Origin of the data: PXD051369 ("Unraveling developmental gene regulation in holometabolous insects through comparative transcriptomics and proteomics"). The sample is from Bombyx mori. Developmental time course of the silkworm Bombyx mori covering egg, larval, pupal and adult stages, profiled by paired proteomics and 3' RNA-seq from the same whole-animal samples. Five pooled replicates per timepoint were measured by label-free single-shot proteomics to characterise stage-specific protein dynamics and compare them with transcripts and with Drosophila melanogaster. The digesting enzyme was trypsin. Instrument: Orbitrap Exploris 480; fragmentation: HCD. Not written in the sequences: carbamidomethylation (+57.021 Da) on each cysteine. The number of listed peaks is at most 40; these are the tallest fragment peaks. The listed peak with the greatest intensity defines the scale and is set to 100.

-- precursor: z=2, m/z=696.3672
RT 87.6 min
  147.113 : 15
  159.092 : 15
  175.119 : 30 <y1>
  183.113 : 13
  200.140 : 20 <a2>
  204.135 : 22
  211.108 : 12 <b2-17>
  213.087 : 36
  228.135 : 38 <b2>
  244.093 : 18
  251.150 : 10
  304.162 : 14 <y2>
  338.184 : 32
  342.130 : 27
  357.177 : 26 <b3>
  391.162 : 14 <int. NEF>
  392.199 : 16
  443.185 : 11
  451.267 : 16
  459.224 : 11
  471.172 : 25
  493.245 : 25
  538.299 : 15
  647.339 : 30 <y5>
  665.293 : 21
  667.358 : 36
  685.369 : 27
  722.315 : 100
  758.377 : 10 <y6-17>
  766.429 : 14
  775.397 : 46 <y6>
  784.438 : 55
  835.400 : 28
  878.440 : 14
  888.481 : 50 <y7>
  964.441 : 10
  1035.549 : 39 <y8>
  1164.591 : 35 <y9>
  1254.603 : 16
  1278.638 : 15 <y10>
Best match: INEFLQTIEER [fairly confident]
Organism: Bombyx mori
Measured neutral mass: 1390.720 Da
Looks chimeric with: TVHLSFVPDEEIGGDTGMGK/3 at m/z 697.00, with y1 147.113, y2 204.135, b3 338.184, y4 392.199, b4 451.267, y5 493.245, b5 538.299, y7 665.293, b6 685.369, y8 722.315, b7 784.438, y9 835.400, y10 964.441, b11 1254.603